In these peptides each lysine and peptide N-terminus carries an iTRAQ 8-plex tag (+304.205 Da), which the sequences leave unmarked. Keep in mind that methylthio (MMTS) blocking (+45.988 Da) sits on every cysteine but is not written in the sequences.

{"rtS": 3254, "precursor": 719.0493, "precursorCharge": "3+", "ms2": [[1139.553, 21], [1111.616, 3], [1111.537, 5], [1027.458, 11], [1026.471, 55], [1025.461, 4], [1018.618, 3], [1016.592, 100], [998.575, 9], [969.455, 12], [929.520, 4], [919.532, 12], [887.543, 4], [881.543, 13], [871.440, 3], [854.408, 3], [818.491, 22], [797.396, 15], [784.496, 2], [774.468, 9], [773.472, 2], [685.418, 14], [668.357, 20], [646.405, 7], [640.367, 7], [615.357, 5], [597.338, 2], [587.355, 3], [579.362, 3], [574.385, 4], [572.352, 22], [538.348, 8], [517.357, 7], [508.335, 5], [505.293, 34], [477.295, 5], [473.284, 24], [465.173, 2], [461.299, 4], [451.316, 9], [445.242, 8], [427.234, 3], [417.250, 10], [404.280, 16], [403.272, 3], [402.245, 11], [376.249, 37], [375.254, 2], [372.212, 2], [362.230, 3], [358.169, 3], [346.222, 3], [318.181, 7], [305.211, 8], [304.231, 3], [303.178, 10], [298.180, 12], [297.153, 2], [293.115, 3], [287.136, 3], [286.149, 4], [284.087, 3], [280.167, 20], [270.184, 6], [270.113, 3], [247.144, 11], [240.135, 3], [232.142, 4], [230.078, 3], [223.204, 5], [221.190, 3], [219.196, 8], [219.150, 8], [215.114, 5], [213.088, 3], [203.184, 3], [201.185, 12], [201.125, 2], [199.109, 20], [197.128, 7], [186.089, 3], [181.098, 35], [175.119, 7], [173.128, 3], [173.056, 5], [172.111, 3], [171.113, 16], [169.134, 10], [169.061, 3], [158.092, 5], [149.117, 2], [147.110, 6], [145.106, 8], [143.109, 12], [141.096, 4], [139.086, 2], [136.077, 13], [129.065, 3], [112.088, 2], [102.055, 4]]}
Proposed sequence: AEYEGDGIPTVFVAVAGR
Confidence: 0.99
Next best: none found
Formula: C90[13C]7H151N24[15N]O30
Calculated monoisotopic mass: 2154.1264 Da
Cleavages seen: 15 of 17
From protein: Bifunctional phosphoribosylaminoimidazole carboxylase/phosphoribosylaminoimidazole succinocarboxamide synthetase (PAICS, P22234)
Location: 314-331
Measured neutral mass: 2154.126 Da
Order not shown by the fragments: G5-D6, V11-F12
Annotated peaks: 1016.592 y10; 1026.471 b7; 376.249 b1; 181.098 int. PT-H2O; 505.293 b2; 473.284 y5; 818.491 y8; 572.352 y6; 1139.553 b8; 668.357 b3; 199.109 int. PT; 171.113 int. GI; 797.396 b4; 136.077 imm. Y; 969.455 b6; 919.532 y9; 247.144 int. VF; 402.245 y4; 303.178 y3; 417.250 int. VFVA; 998.575 y10-H2O; 305.211 whole tag; 219.150 int. VF-CO; 445.242 int. PTVF; 318.181 int. FVA; 175.119 y1; 640.367 a3; 477.295 a2; 158.092 y1-NH3; 173.056 int. GD; 215.114 y2-NH3; 232.142 y2; 102.055 imm. E; 286.149 y3-NH3; 230.078 int. GDG; 293.115 int. EY; 173.128 int. TV-CO; 129.065 int. AG; 112.088 imm. R-NH3; 201.125 int. TV

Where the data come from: In terms of species, the sample is from Homo sapiens. Cell lysate proteins digested and fractionated (apparently cation exchange, CEX fractions); 85 min LC gradient on a TripleTOF 5600. Sample details: strain: Calu-3; material: cells. Proteolysis was carried out with trypsin. The data come from TripleTOF 5600.